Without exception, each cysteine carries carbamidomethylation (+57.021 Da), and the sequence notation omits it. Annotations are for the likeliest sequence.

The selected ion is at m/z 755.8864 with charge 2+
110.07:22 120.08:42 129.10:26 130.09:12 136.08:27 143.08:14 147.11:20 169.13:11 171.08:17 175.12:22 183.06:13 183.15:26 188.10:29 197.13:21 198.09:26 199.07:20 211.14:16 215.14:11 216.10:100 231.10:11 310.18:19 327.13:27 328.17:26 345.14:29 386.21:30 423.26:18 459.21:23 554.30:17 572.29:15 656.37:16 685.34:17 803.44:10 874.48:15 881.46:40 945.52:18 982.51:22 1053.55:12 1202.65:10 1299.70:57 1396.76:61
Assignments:
y_1 +K 147.11
y_2 +Y 310.18
y_3 +L 423.26
y_4 +M 554.30
y_5 +M 685.34
y_7 +PV 881.46
y_8 +T 982.51
y_9 +A 1053.55
b_2 +NT 216.10
b_3 +E 345.14
y_1-18 129.10
y_1-17 130.09
b_2-18 198.09
b_2-17 199.07
b_3-18 327.13
a_2 188.10
internal PV-28 169.13
internal PV 197.13
internal TE 231.10
internal PVM 328.17
internal PVMM 459.21
internal PVMML 572.29
immonium Y 136.08
Possible sequences:
* NTELATPVMMLYK (secure, 99%)
Modifications: none
Mass error: +0.7 ppm
Matched intensity: 59%
Cleavages seen: 10 of 12
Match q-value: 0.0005
Measured neutral mass: 1509.758 Da

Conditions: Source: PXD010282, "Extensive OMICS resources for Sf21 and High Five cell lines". Organisms in this study: Spodoptera frugiperda and Trichoplusia ni. Sample details: strain: Sf21; material: cells; extract: tryptic peptides, high pH reversed-phase prefractionated; method: MaxQuant Andromeda peak list, HCD FTMS. Proteolysis: trypsin. Processing: isotope clusters collapsed and converted to charge 1; other peaks left as measured.